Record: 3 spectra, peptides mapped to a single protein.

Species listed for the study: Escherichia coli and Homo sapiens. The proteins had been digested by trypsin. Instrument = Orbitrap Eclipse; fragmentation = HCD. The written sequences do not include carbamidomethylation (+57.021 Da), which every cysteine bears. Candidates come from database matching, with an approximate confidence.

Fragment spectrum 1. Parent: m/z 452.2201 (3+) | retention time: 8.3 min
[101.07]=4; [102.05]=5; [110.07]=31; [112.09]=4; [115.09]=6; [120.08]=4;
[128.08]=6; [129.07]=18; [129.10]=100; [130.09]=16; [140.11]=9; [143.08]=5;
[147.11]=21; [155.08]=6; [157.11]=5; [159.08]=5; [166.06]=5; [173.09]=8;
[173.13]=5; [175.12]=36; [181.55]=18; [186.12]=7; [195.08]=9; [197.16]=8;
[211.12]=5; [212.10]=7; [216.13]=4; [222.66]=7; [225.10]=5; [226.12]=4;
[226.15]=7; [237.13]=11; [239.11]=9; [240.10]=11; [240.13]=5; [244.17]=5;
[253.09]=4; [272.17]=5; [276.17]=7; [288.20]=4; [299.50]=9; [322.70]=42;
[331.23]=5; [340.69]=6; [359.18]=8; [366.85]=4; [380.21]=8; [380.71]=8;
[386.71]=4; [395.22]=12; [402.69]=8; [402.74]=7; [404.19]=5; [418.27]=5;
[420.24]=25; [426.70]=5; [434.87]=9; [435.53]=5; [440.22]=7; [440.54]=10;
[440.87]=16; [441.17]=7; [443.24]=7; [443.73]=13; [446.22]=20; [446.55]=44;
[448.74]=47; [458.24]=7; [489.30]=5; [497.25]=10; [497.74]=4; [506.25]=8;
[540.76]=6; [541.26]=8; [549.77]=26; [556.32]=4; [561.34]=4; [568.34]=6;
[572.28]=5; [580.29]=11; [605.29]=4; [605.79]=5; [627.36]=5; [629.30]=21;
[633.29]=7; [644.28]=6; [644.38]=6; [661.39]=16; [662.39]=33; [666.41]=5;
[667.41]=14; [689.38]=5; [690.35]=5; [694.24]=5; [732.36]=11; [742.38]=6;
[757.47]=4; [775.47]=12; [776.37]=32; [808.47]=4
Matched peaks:
| m/z | ion |
|---|---|
| 175.12 | y1 +R |
| 288.20 | y2 +L |
| 222.66 | y3²⁺ +R |
| 644.38 | y5 +AE |
| 322.70 | y5²⁺ |
| 380.21 | y6²⁺ +D |
| 448.74 | y7²⁺ +H |
| 506.25 | y8²⁺ +D |
| 549.77 | y9²⁺ +S |
| 366.85 | y9³⁺ |
| 157.11 | y1-H2O |
| 556.32 | y4-NH3 |
| 627.36 | y5-NH3 |
| 742.38 | y6-NH3 |
| 440.22 | y7-NH3²⁺ |
| 497.25 | y8-H2O²⁺ |
| 497.74 | y8-NH3²⁺ |
| 540.76 | y9-H2O²⁺ |
| 605.29 | y10-NH3²⁺ |
| 239.11 | b2-H2O |
| 240.10 | b2-NH3 |
| 441.17 | b4-H2O |
| 694.24 | b6-NH3 |
| 101.07 | a1 |
| 446.22 | parent-H2O³⁺ |
| 446.55 | parent-NH3³⁺ |
| 102.05 | imm(E) |
| 110.07 | imm(H) |
| 112.09 | imm(R-NH3) |
| 541.26 | y9-H2O²⁺+i |
| 605.79 | y10-NH3²⁺+i |
Putative peptide: QQSDHDAERLR (very high)

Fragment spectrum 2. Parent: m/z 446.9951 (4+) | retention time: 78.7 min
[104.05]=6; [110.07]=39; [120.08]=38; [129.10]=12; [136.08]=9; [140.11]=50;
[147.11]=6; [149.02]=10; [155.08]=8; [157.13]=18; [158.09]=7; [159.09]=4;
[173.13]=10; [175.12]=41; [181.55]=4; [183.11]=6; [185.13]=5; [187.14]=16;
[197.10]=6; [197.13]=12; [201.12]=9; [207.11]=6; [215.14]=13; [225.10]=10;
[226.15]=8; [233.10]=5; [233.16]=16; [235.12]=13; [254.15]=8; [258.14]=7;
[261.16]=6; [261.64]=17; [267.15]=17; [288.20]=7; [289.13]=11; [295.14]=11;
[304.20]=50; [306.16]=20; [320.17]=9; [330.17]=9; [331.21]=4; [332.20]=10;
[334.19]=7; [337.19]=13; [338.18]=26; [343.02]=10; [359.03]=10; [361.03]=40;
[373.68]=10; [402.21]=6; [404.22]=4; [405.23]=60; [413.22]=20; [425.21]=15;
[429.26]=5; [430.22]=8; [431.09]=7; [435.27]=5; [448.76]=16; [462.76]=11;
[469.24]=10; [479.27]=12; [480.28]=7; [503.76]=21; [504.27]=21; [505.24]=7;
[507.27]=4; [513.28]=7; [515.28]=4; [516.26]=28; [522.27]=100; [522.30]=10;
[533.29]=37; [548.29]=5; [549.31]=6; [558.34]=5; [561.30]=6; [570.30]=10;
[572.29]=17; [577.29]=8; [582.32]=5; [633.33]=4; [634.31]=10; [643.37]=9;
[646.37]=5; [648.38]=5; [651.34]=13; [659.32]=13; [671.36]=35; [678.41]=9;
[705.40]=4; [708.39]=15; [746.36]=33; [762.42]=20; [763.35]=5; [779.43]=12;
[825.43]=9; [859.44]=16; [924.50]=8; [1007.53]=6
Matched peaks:
| m/z | ion |
|---|---|
| 175.12 | y1 +R |
| 306.16 | y2 +M |
| 405.23 | y3 +V |
| 533.29 | y4 +Q |
| 267.15 | y4²⁺ |
| 646.37 | y5 +L |
| 201.12 | b2 +SL |
| 338.18 | b3 +H |
| 572.29 | b5 +PH |
| 671.36 | b6 +V |
| 825.43 | b8 +PG |
| 413.22 | b8²⁺ |
| 924.50 | b9 +V |
| 462.76 | b9²⁺ |
| 513.28 | b10²⁺ +T |
| 570.30 | b11²⁺ +N |
| 158.09 | y1-NH3 |
| 289.13 | y2-NH3 |
| 515.28 | y4-H2O |
| 516.26 | y4-NH3 |
| 183.11 | b2-H2O |
| 320.17 | b3-H2O |
| 404.22 | b8-H2O²⁺ |
| 561.30 | b11-H2O²⁺ |
| 173.13 | a2 |
| 643.37 | a6 |
| 254.15 | internal VPG |
| 258.14 | internal GVT |
| 334.19 | internal PHV |
| 469.24 | internal PGVTN |
| 582.32 | internal PGVTNL |
| 104.05 | imm(M) |
| 110.07 | imm(H) |
Putative peptide: SLHPHVPGVTNLQVMR (very high)

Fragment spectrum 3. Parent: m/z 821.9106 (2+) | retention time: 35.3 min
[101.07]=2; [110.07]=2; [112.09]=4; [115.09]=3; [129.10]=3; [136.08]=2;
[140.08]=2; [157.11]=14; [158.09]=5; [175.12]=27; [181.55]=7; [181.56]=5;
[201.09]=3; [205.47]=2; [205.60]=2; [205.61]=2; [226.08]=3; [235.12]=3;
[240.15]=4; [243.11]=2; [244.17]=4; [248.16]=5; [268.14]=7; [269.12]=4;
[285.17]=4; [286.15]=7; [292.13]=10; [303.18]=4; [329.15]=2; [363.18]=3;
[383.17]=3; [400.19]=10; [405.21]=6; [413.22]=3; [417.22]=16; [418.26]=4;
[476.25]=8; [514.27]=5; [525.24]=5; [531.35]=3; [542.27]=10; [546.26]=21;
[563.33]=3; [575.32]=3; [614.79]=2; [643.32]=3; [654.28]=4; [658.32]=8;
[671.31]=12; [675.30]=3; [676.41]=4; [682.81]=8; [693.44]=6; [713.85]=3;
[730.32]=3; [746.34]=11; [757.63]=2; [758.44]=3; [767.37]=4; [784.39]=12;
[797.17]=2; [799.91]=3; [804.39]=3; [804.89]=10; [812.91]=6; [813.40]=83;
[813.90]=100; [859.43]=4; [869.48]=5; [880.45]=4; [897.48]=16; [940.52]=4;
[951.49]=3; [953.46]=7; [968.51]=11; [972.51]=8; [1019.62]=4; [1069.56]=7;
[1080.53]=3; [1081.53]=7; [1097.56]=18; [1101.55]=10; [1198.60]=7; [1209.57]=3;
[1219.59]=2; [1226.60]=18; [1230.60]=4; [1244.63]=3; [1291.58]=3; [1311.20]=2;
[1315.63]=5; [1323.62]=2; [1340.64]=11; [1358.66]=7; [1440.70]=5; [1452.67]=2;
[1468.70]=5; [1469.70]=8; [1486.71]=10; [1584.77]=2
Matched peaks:
| m/z | ion |
|---|---|
| 175.12 | y1 +R |
| 303.18 | y2 +Q |
| 417.22 | y3 +N |
| 546.26 | y4 +E |
| 675.30 | y5 +E |
| 746.34 | y6 +A |
| 859.43 | y7 +L |
| 972.51 | y8 +L |
| 1101.55 | y9 +E |
| 1230.60 | y10 +E |
| 1358.66 | y11 +Q |
| 1486.71 | y12 +Q |
| 285.17 | b2 +RQ |
| 413.22 | b3 +Q |
| 542.27 | b4 +E |
| 671.31 | b5 +E |
| 784.39 | b6 +L |
| 897.48 | b7 +L |
| 968.51 | b8 +A |
| 1097.56 | b9 +E |
| 1226.60 | b10 +E |
| 1340.64 | b11 +N |
| 1468.70 | b12 +Q |
| 157.11 | y1-H2O |
| 158.09 | y1-NH3 |
| 286.15 | y2-NH3 |
| 400.19 | y3-NH3 |
| 268.14 | b2-NH3 |
| 525.24 | b4-NH3 |
| 654.28 | b5-NH3 |
| 767.37 | b6-NH3 |
| 880.45 | b7-NH3 |
| 951.49 | b8-NH3 |
| 476.25 | b8-NH3²⁺ |
| 1080.53 | b9-NH3 |
| 1209.57 | b10-NH3 |
| 1323.62 | b11-NH3 |
| 514.27 | a4 |
| 643.32 | a5 |
| 869.48 | a7 |
| 940.52 | a8 |
| 1069.56 | a9 |
| 1198.60 | a10 |
| 1440.70 | a12 |
| 812.91 | parent-H2O²⁺ |
| 813.40 | parent-NH3²⁺ |
| 201.09 | internal AE |
| 243.11 | internal NQ |
| 101.07 | imm(Q) |
| 112.09 | imm(R-NH3) |
| 813.90 | parent-NH3²⁺+i |
| 1469.70 | b12+i |
Putative peptide: RQQEELLAEENQR (very high)

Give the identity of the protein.
Plectin (PLEC, Q15149, Homo sapiens).